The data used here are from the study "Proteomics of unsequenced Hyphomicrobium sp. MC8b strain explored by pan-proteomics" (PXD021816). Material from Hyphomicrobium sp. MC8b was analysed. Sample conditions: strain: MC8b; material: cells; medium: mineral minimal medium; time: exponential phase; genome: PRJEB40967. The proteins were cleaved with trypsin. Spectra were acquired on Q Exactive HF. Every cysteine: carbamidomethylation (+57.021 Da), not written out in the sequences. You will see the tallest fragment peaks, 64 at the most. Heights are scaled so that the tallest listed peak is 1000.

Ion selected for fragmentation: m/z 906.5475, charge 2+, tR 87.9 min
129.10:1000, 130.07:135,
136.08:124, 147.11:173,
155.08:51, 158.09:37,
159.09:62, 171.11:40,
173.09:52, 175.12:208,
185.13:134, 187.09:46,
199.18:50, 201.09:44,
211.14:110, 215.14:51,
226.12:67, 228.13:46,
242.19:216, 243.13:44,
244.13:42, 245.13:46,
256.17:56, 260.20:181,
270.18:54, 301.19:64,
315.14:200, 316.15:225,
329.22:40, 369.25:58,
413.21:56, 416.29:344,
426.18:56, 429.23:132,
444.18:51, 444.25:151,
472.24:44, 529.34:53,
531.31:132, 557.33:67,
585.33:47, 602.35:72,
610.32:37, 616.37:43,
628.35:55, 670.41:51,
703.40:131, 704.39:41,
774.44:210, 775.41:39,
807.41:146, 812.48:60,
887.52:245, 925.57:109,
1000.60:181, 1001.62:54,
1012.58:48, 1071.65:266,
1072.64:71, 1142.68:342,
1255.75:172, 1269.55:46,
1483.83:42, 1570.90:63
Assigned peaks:
ion	m/z
y1	147.11
y2	260.20
y4	416.29
y5	531.31
y6	602.35
y7	703.40
y8	774.44
y9	887.52
y10	1000.60
y11	1071.65
y12	1142.68
y13	1255.75
y16	1570.90
b2	242.19
b3	329.22
b4	444.25
b5	557.33
b6	670.41
b8	812.48
b9	925.57
y1-H2O	129.10
y6-NH3	585.33
a5	529.34
int AT-H2O	155.08
int AT	173.09
int LA	185.13
int ATA-H2O	226.12
int ATA	244.13
int LAA	256.17
int GVL	270.18
int SDL	316.15
int LLAA	369.25
int SDLL	429.23
Best candidate: LKSDLLAALLATADGVLK, probability 99%
Modified residues: none | Precursor mass error: +2.0 ppm | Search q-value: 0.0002 | Measured neutral mass: 1811.080 Da | Stretches of unproven order: L1-K2, G15-V16